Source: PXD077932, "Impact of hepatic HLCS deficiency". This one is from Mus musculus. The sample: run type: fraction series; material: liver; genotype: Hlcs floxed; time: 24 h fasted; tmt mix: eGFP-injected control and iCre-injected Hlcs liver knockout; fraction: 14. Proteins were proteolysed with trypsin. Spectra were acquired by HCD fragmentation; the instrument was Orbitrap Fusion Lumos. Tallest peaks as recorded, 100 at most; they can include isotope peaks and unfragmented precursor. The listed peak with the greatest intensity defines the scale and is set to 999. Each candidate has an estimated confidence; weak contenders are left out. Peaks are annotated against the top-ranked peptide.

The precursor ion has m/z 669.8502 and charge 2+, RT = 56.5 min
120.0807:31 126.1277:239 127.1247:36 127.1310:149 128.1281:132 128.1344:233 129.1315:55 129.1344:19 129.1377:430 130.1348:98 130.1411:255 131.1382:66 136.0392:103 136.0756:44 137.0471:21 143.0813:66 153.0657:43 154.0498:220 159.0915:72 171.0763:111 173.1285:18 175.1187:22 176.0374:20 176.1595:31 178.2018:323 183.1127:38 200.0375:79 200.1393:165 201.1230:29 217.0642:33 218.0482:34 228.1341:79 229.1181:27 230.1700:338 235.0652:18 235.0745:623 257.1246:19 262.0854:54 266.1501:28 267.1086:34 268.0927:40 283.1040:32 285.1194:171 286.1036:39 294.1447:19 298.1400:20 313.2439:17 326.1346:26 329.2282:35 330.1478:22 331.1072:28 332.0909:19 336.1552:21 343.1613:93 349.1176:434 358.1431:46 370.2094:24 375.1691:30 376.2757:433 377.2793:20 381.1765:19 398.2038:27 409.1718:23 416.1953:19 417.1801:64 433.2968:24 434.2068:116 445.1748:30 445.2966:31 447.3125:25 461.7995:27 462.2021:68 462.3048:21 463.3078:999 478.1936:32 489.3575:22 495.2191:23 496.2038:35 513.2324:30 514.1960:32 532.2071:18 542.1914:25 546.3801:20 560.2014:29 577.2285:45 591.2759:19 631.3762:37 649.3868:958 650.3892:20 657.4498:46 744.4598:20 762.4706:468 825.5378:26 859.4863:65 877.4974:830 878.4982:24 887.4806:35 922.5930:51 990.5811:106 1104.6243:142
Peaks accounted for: 126.1277 tag reporter, 127.1247 tag reporter, 127.1310 tag reporter, 128.1281 tag reporter, 128.1344 tag reporter, 129.1315 tag reporter, 129.1344 tag reporter, 129.1377 tag reporter, 130.1348 tag reporter, 130.1411 tag reporter, 131.1382 tag reporter, 159.0915 Imm-W, 171.0763 b2-CH4SO, 200.1393 internal-NI-CO, 201.1230 internal-ID-CO, 217.0642 b2-H2O, 228.1341 internal-NI, 229.1181 internal-ID, 230.1700 tag ion, 235.0745 b2, 262.0854 internal-M[+15.9949]N, 285.1194 b3-CH4SO, 331.1072 b3-H2O, 332.0909 b3-NH3, 343.1613 internal-NID, 349.1176 b3, 375.1691 internal-M[+15.9949]NI, 376.2757 y1, 377.2793 y1 13C, 398.2038 b4-CH4SO, 434.2068 a4, 445.1748 b4-NH3, 445.2966 y2-H2O, 462.2021 b4, 463.3078 y2, 513.2324 b5-CH4SO, 560.2014 b5-NH3, 577.2285 b5, 631.3762 y3-H2O, 649.3868 y3, 650.3892 y3 13C, 744.4598 y4-H2O, 762.4706 y4, 859.4863 y5-H2O, 877.4974 y5, 878.4982 y5 13C, 990.5811 y6, 1104.6243 y7
Sequence: SM[+15.9949]NIDLWSK[+229.1629], probability 99%
PTMs: oxidation on M2 and a TMT 6/10/11-plex tag on K9; Molecular formula: C56[13C]4H96N13[15N]O18S; Explained intensity: 80%; Bond coverage: 7 of 8; Measured neutral mass: 1337.686 Da; Residues the ladder does not order: S1-M2